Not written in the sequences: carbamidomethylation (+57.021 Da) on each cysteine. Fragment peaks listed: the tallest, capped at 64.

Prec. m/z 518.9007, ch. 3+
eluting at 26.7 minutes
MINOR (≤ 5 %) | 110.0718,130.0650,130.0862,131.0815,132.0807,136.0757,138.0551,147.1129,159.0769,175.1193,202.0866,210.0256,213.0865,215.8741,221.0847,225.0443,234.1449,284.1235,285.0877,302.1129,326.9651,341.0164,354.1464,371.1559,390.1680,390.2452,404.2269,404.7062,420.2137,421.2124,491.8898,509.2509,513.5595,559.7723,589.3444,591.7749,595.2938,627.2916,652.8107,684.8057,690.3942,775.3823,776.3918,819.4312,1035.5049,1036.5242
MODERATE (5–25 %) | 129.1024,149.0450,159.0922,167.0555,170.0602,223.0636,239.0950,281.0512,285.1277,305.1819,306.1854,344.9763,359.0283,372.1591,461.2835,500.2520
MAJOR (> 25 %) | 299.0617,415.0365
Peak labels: imm. W = 159.0922; y4 = 461.2835; y1 = 175.1193; y9 = 1035.5049; y6 = 690.3942; y12++ = 684.8057; y5 = 589.3444; y11++ = 627.2916; y7 = 819.4312; y9-H2O++ = 509.2509; y12-CH4SO++ = 652.8107; y11-CH4SO++ = 595.2938; y10++ = 591.7749; y3 = 390.2452; y10-CH4SO++ = 559.7723; b2 = 302.1129
Interpretation: WDAM[Oxidation]SEETQASKR
Confidence: very likely, 90%
Elemental formula: C63H99N19O25S
Precursor error: +1.4 ppm
Intensity explained: 14%
Bond coverage: 10 of 12
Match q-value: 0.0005
Cleavage: one end was not made by the enzyme

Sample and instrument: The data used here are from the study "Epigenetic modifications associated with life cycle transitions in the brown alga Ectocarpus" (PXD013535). The biological source of the sample is Ectocarpus siliculosus. Experimental condition: strain: Ec32; material: histones from isolated nuclei; extract: acid-extracted histones, SDS-PAGE gel band, protease digest. Proteolytic enzyme: trypsin. Measured on Q Exactive HF-X (HCD).